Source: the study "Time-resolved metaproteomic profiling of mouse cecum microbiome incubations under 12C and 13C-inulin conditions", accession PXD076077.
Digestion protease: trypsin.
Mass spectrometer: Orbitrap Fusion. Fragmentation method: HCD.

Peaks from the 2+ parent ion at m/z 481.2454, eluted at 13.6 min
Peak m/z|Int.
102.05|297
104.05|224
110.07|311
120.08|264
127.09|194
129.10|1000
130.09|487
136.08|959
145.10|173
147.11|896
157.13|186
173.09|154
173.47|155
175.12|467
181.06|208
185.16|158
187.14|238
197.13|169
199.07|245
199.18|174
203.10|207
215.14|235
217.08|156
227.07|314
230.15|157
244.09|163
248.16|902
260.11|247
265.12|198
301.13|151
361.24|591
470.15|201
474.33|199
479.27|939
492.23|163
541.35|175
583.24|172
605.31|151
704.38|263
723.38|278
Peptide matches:
* EDENIITK, probability 98%
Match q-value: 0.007
Precursor neutral mass: 960.476 Da
Peak labels:
  147.11 y1
  248.16 y2
  361.24 y3
  474.33 y4
  129.10 y1-H2O
  130.09 y1-NH3
  230.15 y2-H2O
  227.07 b2-H2O
  470.15 b4-H2O
  583.24 b5-H2O
  102.05 a1
  217.08 a2